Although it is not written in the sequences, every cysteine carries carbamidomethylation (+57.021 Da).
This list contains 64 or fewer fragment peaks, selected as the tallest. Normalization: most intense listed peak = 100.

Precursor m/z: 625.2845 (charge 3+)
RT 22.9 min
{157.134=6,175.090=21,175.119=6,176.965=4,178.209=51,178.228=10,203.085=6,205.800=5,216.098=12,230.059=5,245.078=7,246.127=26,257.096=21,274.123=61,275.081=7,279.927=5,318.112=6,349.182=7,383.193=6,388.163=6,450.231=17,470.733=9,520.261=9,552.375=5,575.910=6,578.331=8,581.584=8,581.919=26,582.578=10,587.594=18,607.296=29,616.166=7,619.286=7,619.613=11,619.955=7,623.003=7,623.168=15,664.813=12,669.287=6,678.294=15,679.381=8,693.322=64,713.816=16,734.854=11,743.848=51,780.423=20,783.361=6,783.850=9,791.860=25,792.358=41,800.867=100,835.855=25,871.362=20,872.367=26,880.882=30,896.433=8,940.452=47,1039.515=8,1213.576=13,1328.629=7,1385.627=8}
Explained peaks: 175.119 = y1 | 349.182 = y3 | 450.231 = y4 | 578.331 = y5 | 679.381 = y6 | 780.423 = y7 | 940.452 = y8 | 470.733 = y8++ | 1039.515 = y9 | 520.261 = y9++ | 1213.576 = y11 | 607.296 = y11++ | 1328.629 = y12 | 664.813 = y12++ | 1385.627 = y13 | 693.322 = y13++ | 743.848 = y14++ | 800.867 = y15++ | 880.882 = y16++ | 587.594 = y16+++ | 274.123 = b2 | 388.163 = b3 | 791.860 = y15-H2O++ | 792.358 = y15-NH3++ | 872.367 = y16-NH3++ | 246.127 = a2 | 619.286 = precursor-H2O+++ | 619.613 = precursor-NH3+++ | 216.098 = NT internal | 275.081 = CN internal
Putative peptide: LCNTGDSSVCTTKTSSR - near certain
PTMs: only the fixed ones
Chemical formula: C71H124N24O31S2
Error: +0.6 ppm
Matched intensity: 66%

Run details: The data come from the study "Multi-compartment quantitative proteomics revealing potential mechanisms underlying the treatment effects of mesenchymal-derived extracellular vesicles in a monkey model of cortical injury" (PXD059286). Sample species: Macaca mulatta. The sample: material: depleted plasma; health: cortical injury of primary motor cortex; time: 14 days after injury (before second infusion). The sample was digested using trypsin. Data were collected with HCD fragmentation on Orbitrap Fusion Lumos.